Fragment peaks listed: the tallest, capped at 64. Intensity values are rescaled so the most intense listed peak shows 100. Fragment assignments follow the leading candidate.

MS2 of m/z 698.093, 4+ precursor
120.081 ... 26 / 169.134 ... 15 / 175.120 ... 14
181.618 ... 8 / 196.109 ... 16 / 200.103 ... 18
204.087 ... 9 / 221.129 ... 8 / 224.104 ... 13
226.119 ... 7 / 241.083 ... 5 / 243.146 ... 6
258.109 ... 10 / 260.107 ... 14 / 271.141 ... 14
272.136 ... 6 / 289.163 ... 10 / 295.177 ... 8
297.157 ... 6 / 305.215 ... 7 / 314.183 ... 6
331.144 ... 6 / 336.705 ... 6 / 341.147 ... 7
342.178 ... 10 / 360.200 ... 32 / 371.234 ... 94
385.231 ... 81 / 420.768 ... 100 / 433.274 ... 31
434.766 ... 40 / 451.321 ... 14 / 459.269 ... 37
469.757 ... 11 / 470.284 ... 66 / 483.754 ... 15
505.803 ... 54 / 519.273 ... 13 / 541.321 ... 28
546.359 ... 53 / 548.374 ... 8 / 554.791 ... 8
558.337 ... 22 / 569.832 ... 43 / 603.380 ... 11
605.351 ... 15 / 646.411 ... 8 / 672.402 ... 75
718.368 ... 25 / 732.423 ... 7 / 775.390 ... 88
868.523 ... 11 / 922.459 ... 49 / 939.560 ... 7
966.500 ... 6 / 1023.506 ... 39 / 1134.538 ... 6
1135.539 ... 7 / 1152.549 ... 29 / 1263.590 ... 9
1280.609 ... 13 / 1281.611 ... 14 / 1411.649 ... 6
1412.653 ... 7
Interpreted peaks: 120.081 imm. F, 175.120 y1, 200.103 int AAG, 258.109 int QE, 260.107 int MQ, 271.141 int AAAG, 272.136 y2-NH3, 289.163 y2, 305.215 intact tag, 331.144 int AMQ, 360.200 y3, 433.274 b2, 459.269 y4, 546.359 b3, 558.337 y5, 603.380 b4, 672.402 b5-H3PO4, 718.368 y6, 775.390 y7, 868.523 b7-H3PO4, 922.459 y8, 939.560 b8-H3PO4, 966.500 b7, 1023.506 y9, 1134.538 y10-H2O, 1135.539 y10-H2O isotope, 1152.549 y10, 1263.590 y11-NH3, 1280.609 y11, 1281.611 y11 isotope, 1411.649 y12, 1412.653 y12 isotope
Candidate sequences: {"[TMTpro]-GALGS[Phospho]PVAAAGAAMQETFGC[Carbamidomethyl]VVANR": "99%"}
Mods: a TMTpro tag on the N-terminus, phosphorylation on S5 and carbamidomethylation on C20; Elemental formula: C109[13C]7H191N32[15N]2O39PS2; Bonds covered: 16 of 24; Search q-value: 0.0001; Source protein: Intracellular hyaluronan-binding protein 4 (Habp4, Q9JKS5); Protein's organism: Mus musculus; Precursor neutral mass: 2788.343 Da; Stretches of unproven order: G1-A2, S5-V7, A8-A13

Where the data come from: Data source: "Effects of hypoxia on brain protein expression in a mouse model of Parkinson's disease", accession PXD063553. Sample organism: Mus musculus. Recorded for this sample: strain: C57BL/6J; material: substantia nigra; extract: phosphopeptide enrichment (Fe-NTA); method: TMTpro multiplex, Orbitrap LC-MS/MS; mixed conditions: alpha-synuclein monomer or preformed fibril injection, normoxia (21% oxygen) or hypoxia (11% oxygen). Protease for the digest: trypsin. Tandem mass spectra were obtained by HCD.